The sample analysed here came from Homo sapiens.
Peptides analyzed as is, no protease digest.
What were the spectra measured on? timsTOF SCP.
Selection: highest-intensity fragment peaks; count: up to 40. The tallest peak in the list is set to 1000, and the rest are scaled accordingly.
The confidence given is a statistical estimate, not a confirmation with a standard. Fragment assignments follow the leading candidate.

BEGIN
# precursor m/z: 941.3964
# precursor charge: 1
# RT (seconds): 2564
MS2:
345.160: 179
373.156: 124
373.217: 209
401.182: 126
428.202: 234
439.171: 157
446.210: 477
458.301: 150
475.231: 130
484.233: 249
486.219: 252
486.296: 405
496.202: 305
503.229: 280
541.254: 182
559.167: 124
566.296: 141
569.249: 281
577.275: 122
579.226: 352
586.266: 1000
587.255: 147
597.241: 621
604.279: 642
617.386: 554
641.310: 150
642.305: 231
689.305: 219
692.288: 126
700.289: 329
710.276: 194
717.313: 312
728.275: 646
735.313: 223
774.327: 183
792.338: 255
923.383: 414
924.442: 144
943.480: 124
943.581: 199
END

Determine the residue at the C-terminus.
M, that is, methionine.

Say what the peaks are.
586.266 (b6-H2O), 728.275 (y7), 604.279 (b6), 597.241 (y6), 446.210 (b4), 923.383 (parent-H2O), 579.226 (y6-H2O), 717.313 (b7-H2O), 496.202 (y5), 503.229 (b5), 792.338 (b8), 428.202 (b4-H2O), 735.313 (b7), 710.276 (y7-H2O), 774.327 (b8-H2O), 345.160 (b3), 439.171 (y4), 587.255 (b6-NH3), 475.231 (a5)

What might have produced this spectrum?
  NVMTGTMGM: 99%

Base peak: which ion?
Assignment for m/z 586.266: b6-H2O, i.e. the first 6 residues (NVMTGT), charge 1+ after loss of water.

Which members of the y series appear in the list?
y4, y5, y6 and y7.

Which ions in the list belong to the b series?
b3, b4, b5, b6, b7 and b8.